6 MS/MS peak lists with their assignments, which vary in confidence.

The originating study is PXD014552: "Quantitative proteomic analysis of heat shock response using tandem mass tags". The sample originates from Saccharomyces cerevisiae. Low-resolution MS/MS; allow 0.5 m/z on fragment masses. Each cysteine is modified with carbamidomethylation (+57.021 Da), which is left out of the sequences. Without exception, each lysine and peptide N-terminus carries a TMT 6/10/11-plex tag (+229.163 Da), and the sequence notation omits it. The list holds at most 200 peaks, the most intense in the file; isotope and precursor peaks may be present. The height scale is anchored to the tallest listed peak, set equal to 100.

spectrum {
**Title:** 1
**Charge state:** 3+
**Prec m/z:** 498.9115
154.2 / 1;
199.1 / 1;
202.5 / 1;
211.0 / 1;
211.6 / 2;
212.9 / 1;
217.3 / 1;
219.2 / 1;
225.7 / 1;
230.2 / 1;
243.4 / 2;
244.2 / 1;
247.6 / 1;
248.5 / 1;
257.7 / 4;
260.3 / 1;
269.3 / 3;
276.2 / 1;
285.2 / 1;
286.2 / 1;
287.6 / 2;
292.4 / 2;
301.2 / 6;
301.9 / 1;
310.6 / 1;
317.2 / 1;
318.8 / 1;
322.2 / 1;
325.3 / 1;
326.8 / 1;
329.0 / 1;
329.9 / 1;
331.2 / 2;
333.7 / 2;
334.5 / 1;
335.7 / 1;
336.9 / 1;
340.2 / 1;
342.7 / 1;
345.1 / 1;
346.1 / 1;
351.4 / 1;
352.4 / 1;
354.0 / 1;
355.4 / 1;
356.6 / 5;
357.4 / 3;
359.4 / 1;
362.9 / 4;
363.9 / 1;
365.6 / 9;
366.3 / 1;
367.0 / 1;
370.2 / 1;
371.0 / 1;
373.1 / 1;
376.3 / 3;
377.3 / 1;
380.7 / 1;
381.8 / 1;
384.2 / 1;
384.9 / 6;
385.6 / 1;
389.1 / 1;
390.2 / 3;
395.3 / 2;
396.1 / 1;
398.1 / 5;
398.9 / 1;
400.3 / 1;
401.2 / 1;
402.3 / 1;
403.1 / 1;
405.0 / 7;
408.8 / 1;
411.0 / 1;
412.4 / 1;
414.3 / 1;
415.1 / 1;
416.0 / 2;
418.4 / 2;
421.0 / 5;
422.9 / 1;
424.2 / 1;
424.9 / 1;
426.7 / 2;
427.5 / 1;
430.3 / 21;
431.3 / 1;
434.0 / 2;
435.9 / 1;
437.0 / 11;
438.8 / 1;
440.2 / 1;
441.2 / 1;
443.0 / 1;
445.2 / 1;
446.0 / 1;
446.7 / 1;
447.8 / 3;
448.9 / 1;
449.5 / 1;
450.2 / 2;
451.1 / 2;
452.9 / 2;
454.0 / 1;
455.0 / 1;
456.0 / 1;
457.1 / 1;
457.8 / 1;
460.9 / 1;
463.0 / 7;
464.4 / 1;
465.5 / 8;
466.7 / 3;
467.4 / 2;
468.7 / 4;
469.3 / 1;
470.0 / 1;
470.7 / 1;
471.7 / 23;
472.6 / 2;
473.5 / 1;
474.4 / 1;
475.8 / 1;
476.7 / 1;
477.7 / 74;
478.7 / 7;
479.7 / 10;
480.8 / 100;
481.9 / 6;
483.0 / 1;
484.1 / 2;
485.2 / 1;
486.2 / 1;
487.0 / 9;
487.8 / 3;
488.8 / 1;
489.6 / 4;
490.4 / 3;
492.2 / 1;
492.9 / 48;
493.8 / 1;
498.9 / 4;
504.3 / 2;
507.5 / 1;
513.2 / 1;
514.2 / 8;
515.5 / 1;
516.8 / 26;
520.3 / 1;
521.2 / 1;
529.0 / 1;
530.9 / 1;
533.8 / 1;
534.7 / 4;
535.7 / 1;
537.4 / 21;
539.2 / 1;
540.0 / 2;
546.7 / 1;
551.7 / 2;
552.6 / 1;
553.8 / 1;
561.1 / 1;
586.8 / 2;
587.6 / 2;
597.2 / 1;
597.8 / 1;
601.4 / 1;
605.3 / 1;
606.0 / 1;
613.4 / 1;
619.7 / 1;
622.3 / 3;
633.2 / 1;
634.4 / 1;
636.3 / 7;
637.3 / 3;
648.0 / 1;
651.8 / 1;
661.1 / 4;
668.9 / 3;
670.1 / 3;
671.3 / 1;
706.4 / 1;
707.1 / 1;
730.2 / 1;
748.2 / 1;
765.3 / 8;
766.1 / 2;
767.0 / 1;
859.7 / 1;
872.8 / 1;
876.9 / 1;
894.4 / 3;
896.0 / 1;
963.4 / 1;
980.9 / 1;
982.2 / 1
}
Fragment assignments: b(4)++ 365.6 | y(3) 390.2 | b(5)++ 430.3 | y(7)++ 447.8 | b(6)++ 479.7 | parent-H2O+++ 492.9 | b(2) 514.2 | y(4) 537.4 | y(5) 636.3 | y(5) 13C 637.3 | y(6) 765.3 | y(6) 13C 766.1 | y(7) 894.4
Proposed peptide: M[Oxidation]HSEEVFNTR, probability 0.99

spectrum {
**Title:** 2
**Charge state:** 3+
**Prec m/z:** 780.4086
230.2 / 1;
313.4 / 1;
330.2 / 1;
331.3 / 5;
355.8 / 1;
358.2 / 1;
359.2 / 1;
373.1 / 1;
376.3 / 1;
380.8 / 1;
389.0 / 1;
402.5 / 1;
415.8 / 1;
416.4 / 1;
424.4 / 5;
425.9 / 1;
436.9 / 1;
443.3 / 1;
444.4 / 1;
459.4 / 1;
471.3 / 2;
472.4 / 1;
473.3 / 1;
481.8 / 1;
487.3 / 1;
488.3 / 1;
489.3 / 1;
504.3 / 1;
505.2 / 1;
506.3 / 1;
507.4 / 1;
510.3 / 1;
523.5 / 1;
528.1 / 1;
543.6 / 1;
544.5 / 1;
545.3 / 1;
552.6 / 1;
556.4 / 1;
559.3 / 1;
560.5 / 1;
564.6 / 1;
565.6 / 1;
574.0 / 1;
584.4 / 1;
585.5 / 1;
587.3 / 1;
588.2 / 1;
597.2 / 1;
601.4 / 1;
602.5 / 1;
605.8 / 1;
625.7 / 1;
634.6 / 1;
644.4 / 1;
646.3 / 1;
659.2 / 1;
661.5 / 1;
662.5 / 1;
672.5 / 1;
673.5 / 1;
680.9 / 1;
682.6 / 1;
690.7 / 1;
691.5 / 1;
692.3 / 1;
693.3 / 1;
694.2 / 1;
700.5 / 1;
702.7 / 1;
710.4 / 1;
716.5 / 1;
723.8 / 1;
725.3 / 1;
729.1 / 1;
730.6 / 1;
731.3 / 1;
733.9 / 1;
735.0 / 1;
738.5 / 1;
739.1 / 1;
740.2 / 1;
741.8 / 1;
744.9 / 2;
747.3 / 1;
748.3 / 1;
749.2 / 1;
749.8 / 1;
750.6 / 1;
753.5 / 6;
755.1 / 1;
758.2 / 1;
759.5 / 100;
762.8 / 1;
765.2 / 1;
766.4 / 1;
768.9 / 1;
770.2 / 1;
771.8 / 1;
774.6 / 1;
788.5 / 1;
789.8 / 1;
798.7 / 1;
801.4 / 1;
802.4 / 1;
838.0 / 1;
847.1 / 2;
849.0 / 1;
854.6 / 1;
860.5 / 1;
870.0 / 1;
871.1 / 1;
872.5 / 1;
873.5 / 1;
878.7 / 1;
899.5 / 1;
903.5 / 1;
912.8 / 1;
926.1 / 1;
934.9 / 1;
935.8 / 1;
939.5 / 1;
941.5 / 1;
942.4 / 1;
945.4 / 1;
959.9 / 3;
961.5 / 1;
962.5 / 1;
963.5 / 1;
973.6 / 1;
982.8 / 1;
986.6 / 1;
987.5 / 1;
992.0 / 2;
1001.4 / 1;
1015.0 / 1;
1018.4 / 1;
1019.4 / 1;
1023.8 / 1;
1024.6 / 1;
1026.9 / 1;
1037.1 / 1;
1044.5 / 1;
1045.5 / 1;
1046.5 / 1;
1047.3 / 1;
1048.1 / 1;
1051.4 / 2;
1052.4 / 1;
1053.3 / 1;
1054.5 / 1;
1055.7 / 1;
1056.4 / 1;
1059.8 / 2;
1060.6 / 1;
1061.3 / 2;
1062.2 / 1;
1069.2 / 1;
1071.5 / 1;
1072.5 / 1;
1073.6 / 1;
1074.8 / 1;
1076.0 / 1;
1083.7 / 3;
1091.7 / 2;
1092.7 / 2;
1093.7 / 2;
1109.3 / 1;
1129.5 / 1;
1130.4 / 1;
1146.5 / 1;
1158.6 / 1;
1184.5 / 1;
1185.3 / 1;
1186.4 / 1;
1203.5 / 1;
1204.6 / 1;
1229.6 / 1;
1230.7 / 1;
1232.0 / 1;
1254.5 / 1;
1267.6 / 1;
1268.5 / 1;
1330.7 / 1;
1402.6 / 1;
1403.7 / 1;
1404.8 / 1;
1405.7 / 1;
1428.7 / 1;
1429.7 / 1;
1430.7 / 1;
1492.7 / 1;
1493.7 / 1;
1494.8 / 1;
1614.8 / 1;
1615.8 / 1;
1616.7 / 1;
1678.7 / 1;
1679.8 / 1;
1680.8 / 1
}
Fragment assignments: no ion series assigned
Proposed peptide: none found

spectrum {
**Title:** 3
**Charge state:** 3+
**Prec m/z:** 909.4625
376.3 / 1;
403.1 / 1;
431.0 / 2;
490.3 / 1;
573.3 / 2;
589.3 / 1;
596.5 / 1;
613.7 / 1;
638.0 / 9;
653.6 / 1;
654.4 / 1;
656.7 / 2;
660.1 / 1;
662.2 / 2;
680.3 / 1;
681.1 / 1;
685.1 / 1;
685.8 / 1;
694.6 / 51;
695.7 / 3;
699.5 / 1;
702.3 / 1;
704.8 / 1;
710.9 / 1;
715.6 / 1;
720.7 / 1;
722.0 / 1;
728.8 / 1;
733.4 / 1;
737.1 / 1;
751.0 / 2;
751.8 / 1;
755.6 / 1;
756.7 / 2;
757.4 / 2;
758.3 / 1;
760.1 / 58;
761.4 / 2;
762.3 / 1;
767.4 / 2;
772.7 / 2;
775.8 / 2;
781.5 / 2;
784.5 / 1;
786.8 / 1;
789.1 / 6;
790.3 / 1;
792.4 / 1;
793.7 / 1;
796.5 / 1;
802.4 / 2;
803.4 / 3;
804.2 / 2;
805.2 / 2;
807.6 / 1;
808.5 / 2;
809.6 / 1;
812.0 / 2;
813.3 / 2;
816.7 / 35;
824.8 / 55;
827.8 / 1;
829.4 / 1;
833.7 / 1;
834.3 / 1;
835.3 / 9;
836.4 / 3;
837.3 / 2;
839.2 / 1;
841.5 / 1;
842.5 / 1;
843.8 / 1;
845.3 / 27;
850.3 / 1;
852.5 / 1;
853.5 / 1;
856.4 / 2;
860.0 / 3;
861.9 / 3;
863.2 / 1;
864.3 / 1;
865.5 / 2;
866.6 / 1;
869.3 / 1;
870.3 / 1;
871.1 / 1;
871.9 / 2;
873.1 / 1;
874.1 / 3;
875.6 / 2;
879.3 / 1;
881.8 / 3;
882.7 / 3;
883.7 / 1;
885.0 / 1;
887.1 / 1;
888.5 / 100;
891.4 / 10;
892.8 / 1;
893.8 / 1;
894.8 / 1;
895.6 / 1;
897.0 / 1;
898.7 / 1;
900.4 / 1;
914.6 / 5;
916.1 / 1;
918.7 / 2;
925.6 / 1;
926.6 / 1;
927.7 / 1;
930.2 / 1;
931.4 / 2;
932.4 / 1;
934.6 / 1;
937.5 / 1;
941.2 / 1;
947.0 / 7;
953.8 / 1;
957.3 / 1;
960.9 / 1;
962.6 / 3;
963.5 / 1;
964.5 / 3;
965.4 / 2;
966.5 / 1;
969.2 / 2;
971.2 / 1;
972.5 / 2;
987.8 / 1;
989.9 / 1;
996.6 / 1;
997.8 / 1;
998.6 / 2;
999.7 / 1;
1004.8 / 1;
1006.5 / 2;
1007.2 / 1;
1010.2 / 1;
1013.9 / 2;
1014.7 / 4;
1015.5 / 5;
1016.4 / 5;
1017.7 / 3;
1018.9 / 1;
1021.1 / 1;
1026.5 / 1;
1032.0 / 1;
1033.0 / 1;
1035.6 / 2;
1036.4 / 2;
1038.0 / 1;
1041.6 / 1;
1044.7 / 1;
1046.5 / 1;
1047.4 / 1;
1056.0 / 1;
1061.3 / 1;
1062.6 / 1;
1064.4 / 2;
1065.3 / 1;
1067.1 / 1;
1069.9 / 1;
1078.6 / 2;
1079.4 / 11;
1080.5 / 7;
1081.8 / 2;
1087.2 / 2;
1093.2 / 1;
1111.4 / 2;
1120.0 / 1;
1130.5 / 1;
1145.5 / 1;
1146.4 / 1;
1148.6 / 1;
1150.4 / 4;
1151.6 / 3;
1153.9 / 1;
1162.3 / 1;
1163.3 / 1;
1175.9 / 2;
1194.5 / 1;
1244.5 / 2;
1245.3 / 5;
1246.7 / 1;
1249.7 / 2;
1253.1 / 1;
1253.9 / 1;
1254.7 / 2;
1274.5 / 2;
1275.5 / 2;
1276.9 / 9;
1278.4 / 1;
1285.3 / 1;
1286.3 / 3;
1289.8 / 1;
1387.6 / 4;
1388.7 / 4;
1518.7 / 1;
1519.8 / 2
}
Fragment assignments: y(13)++ 789.1 | y(7) 803.4 | y(7) 13C 804.2 | b(12)++ 824.8 | b(5) 835.3 | b(5) 13C 836.4 | y(15)++ 881.8 | b(14)++ 962.6 | b(6) 964.5 | b(6) 13C 965.4 | y(9) 1079.4 | y(9) 13C 1080.5 | b(8) 1150.4 | b(8) 13C 1151.6 | b(20)++ 1276.9
Proposed peptide: FLVMDEADRLLDM[Oxidation]EFGPVLDR, probability 0.99

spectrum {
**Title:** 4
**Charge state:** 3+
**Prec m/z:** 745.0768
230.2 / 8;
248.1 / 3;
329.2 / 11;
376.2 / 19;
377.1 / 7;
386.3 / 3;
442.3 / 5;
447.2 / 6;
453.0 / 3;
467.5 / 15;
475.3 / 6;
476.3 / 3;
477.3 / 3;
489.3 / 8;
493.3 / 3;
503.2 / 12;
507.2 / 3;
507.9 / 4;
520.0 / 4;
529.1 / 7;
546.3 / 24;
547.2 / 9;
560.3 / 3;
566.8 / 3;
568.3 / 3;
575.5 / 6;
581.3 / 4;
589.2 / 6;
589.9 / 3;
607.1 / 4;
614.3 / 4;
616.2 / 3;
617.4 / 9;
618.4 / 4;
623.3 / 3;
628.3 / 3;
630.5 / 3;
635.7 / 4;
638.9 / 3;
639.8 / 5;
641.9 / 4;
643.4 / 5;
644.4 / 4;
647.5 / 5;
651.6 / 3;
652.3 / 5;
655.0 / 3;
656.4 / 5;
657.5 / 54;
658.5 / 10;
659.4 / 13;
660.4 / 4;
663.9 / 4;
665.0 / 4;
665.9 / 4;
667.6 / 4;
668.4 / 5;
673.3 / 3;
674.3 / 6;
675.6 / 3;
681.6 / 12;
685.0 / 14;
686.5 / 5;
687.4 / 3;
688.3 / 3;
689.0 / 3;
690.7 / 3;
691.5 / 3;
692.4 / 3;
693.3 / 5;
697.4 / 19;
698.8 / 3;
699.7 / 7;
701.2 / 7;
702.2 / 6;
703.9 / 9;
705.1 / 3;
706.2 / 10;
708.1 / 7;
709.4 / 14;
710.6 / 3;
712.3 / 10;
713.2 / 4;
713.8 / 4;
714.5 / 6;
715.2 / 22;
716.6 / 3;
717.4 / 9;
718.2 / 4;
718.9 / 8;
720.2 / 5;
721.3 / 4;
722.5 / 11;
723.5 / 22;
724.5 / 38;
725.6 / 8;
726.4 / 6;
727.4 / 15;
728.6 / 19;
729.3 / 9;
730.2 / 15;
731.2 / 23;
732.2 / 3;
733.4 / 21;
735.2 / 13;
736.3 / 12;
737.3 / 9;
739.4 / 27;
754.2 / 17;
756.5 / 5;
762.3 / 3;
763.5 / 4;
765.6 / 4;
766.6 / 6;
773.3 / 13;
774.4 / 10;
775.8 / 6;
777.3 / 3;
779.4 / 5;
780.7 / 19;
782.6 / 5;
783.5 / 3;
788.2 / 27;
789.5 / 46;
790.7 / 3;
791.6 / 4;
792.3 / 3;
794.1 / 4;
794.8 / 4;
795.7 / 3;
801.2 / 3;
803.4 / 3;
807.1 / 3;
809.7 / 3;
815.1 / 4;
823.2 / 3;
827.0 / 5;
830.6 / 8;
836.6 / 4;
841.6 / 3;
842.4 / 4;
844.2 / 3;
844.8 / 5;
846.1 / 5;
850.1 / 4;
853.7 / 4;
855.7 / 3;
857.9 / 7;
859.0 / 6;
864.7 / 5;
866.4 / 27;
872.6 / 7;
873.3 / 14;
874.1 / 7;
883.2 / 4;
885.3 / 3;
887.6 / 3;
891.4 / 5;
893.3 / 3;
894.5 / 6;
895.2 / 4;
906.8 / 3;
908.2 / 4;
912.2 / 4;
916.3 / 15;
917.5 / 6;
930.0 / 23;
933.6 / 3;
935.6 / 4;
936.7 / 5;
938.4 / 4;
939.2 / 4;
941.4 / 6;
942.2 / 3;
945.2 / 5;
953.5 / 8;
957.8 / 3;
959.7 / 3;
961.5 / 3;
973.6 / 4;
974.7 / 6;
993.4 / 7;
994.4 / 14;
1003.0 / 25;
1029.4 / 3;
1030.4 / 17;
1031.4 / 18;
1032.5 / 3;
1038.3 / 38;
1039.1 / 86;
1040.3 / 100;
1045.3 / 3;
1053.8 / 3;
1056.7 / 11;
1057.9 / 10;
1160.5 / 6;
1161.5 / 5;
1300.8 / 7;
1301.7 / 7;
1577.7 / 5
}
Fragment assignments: y(1) 376.2 | y(1) 13C 377.1 | b(6)++ 467.5 | y(2) 489.3 | b(3) 503.2 | y(3) 546.3 | y(3) 13C 547.2 | b(4) 617.4 | b(4) 13C 618.4 | y(4) 659.4 | y(4) 13C 660.4 | b(10)++ 681.6 | y(11)++ 729.3 | b(11)++ 731.2 | y(5) 773.3 | b(5) 777.3 | b(12)++ 788.2 | y(13)++ 866.4 | y(6) 872.6 | b(14)++ 873.3 | b(6)-NH3 916.3 | b(6)-NH3 13C 917.5 | y(7) 959.7 | b(7) 1030.4 | y(8) 1056.7 | y(10) 1300.8 | y(10) 13C 1301.7
Proposed peptide: GSENCRPFPSVNLGLK, probability 0.99

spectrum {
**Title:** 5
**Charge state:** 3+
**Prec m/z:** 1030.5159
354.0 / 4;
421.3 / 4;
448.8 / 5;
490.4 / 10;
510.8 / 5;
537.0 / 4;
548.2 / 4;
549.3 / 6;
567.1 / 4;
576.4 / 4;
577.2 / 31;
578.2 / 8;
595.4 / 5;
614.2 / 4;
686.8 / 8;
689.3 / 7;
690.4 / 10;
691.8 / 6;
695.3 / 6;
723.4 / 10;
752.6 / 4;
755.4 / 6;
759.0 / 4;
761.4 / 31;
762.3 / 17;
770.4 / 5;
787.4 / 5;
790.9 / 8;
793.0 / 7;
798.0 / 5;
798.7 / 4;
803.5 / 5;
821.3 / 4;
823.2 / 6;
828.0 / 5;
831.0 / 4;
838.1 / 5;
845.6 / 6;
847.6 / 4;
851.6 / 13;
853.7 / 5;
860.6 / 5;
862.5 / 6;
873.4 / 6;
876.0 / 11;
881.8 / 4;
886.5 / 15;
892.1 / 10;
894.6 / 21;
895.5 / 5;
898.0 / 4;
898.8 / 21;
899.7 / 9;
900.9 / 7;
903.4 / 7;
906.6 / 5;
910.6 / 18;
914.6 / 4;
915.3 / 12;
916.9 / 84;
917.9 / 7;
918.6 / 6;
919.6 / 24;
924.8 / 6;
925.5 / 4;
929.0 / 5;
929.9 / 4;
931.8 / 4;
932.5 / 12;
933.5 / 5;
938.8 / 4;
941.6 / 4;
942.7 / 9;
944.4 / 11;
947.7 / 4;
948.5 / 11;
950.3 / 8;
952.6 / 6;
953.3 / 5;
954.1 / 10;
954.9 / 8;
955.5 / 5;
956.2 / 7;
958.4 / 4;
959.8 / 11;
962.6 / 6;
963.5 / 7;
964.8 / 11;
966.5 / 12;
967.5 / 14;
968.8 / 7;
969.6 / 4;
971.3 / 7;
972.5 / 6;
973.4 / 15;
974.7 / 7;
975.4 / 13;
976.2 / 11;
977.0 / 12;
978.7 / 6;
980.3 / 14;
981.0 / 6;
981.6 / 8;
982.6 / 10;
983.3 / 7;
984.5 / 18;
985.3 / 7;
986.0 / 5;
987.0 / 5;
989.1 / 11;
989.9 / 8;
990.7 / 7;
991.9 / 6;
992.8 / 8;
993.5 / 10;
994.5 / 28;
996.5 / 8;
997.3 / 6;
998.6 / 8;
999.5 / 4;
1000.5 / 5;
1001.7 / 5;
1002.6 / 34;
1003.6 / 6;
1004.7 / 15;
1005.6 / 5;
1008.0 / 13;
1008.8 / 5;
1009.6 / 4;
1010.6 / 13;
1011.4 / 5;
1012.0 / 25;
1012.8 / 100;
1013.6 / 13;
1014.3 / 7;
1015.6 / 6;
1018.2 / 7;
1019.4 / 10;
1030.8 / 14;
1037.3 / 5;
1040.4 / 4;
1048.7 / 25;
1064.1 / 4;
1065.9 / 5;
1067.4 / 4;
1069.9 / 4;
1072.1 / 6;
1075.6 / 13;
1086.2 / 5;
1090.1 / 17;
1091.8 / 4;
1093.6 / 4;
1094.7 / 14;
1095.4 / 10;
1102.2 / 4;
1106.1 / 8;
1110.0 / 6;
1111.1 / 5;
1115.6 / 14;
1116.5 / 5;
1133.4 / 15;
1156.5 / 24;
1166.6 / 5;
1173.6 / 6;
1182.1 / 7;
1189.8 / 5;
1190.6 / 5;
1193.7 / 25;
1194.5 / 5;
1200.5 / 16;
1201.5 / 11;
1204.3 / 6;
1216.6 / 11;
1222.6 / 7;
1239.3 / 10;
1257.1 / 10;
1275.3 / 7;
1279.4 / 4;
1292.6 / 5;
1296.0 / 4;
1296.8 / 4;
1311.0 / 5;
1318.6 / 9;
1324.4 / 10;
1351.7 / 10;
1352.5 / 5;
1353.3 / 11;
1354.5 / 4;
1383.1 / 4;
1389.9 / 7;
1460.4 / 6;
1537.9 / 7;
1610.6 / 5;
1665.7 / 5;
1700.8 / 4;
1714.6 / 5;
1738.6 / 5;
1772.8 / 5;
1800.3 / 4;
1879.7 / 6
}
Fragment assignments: no ion series assigned
Proposed peptide: not identified

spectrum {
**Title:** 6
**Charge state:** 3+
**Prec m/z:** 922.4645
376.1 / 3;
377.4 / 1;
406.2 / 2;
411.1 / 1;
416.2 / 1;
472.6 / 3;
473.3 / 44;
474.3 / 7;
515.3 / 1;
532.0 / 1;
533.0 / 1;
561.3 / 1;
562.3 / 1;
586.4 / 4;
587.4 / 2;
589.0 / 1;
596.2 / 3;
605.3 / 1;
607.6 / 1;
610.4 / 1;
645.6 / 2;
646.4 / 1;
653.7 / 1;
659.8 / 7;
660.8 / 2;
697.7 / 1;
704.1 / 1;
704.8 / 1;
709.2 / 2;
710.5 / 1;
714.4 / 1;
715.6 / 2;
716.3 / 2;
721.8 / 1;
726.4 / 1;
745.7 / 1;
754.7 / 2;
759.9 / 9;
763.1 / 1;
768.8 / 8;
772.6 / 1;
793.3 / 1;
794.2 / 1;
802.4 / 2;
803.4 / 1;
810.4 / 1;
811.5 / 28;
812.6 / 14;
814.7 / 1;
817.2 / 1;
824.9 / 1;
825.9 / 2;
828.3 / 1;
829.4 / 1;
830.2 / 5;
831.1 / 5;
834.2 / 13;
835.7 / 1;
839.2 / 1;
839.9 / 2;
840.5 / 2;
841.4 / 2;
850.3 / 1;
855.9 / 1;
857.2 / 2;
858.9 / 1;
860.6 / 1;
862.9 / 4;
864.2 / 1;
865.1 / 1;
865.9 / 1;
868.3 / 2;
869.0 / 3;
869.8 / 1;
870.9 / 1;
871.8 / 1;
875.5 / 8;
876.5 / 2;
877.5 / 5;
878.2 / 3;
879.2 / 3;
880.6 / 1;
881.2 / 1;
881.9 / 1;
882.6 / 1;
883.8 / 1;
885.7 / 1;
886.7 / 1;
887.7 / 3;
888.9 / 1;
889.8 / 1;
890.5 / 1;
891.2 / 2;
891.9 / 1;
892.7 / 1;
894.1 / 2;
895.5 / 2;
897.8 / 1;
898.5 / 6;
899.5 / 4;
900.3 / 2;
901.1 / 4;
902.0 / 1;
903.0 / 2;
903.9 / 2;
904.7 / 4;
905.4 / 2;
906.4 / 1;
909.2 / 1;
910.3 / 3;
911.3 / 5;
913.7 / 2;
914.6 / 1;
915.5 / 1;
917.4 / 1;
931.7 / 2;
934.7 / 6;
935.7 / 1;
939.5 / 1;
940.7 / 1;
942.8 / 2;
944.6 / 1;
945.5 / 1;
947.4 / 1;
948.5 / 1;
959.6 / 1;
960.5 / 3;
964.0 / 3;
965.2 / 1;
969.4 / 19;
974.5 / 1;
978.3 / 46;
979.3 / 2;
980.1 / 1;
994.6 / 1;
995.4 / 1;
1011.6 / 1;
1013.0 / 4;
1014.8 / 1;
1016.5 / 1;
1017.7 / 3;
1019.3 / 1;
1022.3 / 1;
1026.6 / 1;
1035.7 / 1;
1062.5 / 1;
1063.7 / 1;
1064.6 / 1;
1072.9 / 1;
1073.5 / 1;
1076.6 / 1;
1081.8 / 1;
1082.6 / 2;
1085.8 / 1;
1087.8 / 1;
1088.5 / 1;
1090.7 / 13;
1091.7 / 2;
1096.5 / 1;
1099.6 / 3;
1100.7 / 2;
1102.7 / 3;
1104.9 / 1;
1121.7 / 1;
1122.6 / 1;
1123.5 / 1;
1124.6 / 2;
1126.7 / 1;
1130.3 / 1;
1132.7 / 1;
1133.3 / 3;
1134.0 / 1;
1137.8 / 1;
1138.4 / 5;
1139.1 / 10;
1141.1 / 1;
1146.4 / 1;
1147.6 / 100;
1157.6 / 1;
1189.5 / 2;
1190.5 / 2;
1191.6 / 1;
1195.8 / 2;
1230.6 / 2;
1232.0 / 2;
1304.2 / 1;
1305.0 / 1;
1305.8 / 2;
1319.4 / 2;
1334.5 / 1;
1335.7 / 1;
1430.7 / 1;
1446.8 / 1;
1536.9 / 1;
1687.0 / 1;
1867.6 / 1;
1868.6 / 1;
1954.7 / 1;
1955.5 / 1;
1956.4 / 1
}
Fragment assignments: y(1) 376.1 | y(2) 473.3 | y(2) 13C 474.3 | y(3) 586.4 | b(10)++ 768.8 | y(5) 811.5 | y(5) 13C 812.6 | b(11)++ 834.2 | b(12)-H2O++ 868.3 | b(12)++ 877.5 | b(13)++ 934.7 | b(14)-NH3++ or b(14)-H2O++ 969.4 | b(14)++ 978.3 | y(8)-NH3 1082.6 | b(16)++ 1090.7 | y(8) 1099.6 | y(8) 13C 1100.7
Proposed peptide: FCHQLFQESEMSNSPQIPK, probability 0.99